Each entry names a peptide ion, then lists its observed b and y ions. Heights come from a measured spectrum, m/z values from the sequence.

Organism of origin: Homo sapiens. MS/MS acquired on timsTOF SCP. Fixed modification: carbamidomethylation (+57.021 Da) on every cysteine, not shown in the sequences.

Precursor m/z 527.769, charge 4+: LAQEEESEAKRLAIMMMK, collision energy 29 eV
278.153|0.44 [y2]
409.194|0.52 [y3]
442.230|0.80 [b4]
497.274|0.81 [y8 2+]
540.234|0.61 [y4]
561.321|0.27 [y9 2+]
571.272|0.30 [b5]
596.840|0.62 [y10 2+]
636.315|0.68 [b11 2+]
653.318|0.51 [y5]
661.361|0.94 [y11 2+]
700.315|0.49 [b6]
704.877|1.00 [y12 2+]
724.355|0.52 [y6]
769.399|0.95 [y13 2+]
833.920|0.35 [y14 2+]
898.441|0.89 [y15 2+]

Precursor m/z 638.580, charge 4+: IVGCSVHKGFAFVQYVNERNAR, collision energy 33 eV
360.199|0.61 [y3]
429.731|0.48 [y7 2+]
511.262|0.52 [y8 2+]
516.300|0.64 [y4]
575.292|0.74 [y9 2+]
616.312|0.51 [b6]
624.826|1.00 [y10 2+]
645.343|0.46 [y5]
652.334|0.24 [b12 2+]
698.360|0.53 [y11 2+]
733.879|0.63 [y12 2+]
759.386|0.22 [y6]
807.413|0.55 [y13 2+]
835.924|0.69 [y14 2+]
881.466|0.13 [b8]
899.971|0.69 [y15 2+]
968.500|0.34 [y16 2+]
1149.576|0.41 [y9]
1248.644|0.10 [y10]

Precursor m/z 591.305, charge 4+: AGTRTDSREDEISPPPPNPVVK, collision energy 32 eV
230.114|0.23 [b3]
246.181|0.37 [y2]
375.729|0.52 [y7 2+]
424.255|0.48 [y8 2+]
442.302|0.27 [y4]
472.782|0.39 [y9 2+]
545.250|0.56 [b10 2+]
602.289|0.39 [b6]
609.771|0.83 [b11 2+]
653.398|0.48 [y6]
666.313|1.00 [b12 2+]
709.829|0.61 [b13 2+]
750.451|0.54 [y7]
806.882|0.61 [b15 2+]
847.504|0.48 [y8]
944.556|0.23 [y9]

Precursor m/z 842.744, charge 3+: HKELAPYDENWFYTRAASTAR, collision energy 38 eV
266.161|0.96 [b2]
347.204|0.27 [y3]
395.204|0.45 [b3]
417.233|0.17 [y8 2+]
498.765|0.45 [y9 2+]
508.288|0.40 [b4]
542.259|0.55 [b9 2+]
576.310|0.40 [y6]
579.325|1.00 [b5]
665.339|0.49 [y11 2+]
722.360|0.65 [y12 2+]
786.881|0.70 [y13 2+]
833.459|0.22 [y8]
839.441|0.63 [b7]
844.395|0.44 [y14 2+]
954.468|0.29 [b8]
974.453|0.38 [y16 2+]
975.960|0.37 [b15 2+]
1011.479|0.19 [b16 2+]
1066.513|0.40 [y18 2+]
1083.510|0.15 [b9]
1131.035|0.30 [y19 2+]
1143.591|0.47 [y10]
1195.082|0.37 [y20 2+]

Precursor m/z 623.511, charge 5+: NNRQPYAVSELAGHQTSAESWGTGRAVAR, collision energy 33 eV
257.130|0.73 [b4 2+]
305.656|0.46 [b5 2+]
345.224|0.51 [y3]
385.194|0.09 [b3]
387.188|0.50 [b6 2+]
416.262|0.60 [y4]
422.707|0.69 [b7 2+]
472.241|0.33 [b8 2+]
487.270|0.38 [y9 2+]
513.253|0.72 [b4]
530.786|0.49 [y10 2+]
595.307|1.00 [y11 2+]
629.384|0.07 [y6]
630.826|0.53 [y12 2+]
674.342|0.34 [y13 2+]
724.866|0.33 [y14 2+]
773.369|0.62 [b6]
788.895|0.46 [y15 2+]
844.406|0.15 [b7]
857.424|0.62 [y16 2+]
885.935|0.31 [y17 2+]
921.454|0.76 [y18 2+]

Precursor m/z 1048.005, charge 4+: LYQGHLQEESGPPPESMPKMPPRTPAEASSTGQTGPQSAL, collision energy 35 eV
515.282|0.42 [y5]
549.764|1.00 [b9 2+]
572.304|0.36 [y6]
593.280|0.62 [b10 2+]
673.352|0.28 [y7]
1204.580|0.12 [y13]

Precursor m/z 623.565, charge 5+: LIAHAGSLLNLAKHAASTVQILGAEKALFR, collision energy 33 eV
322.187|0.44 [y2]
382.227|0.47 [y6 2+]
435.271|0.44 [y3]
446.256|0.51 [y8 2+]
502.798|0.37 [y9 2+]
506.309|0.47 [y4]
563.330|0.38 [b6]
623.369|1.00 [y11 2+]
634.404|0.14 [y5]
650.362|0.23 [b7]
672.904|0.69 [y12 2+]
763.446|0.09 [y6]
791.465|0.44 [b16 2+]
834.483|0.27 [y7]
891.505|0.19 [y8]
906.510|0.35 [y17 2+]
990.573|0.11 [b10]

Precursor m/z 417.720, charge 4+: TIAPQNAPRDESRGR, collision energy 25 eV
215.139|0.45 [b2]
302.662|1.00 [y5 2+]
360.175|0.48 [y6 2+]
388.242|0.52 [y3]
438.226|0.24 [y7 2+]
522.271|0.18 [y9 2+]
579.292|0.38 [y10 2+]
604.316|0.21 [y5]
643.321|0.38 [y11 2+]
691.848|0.32 [y12 2+]

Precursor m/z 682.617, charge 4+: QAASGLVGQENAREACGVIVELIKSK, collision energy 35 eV
271.140|0.43 [b3]
362.240|0.30 [y3]
408.763|0.48 [y7 2+]
475.324|0.39 [y4]
528.278|0.60 [b6]
588.408|1.00 [y5]
684.367|0.35 [b8]
706.350|0.21 [b14 2+]
717.451|0.57 [y6]
812.426|0.26 [b9]
816.519|0.24 [y7]
929.603|0.19 [y8]
958.517|0.15 [y17 2+]
1185.644|0.59 [y22 2+]

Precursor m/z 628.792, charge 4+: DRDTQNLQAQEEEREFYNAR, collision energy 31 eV
272.135|0.26 [b2]
308.638|0.27 [b5 2+]
360.199|0.10 [y3]
365.659|0.55 [b6 2+]
387.162|0.19 [b3]
400.190|0.24 [y6 2+]
422.201|0.58 [b7 2+]
478.241|0.30 [y7 2+]
488.210|0.26 [b4]
523.262|0.16 [y4]
542.762|0.34 [y8 2+]
607.283|0.40 [y9 2+]
616.269|0.42 [b5]
670.331|0.11 [y5]
671.805|0.25 [y10 2+]
730.311|1.00 [b6]
735.834|0.40 [y11 2+]
771.353|0.65 [y12 2+]
799.373|0.04 [y6]
835.382|0.31 [y13 2+]
843.396|0.38 [b7]
891.924|0.17 [y14 2+]
921.914|0.36 [b15 2+]
948.945|0.19 [y15 2+]
971.454|0.09 [b8]
1042.491|0.08 [b9]
1170.550|0.22 [b10]

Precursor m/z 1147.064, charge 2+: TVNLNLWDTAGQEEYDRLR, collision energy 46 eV
288.203|0.35 [y2]
315.166|1.00 [b3]
444.304|0.46 [y3]
542.293|0.27 [b5]
655.377|0.34 [b6]
841.457|0.38 [b7]
851.437|0.71 [y6]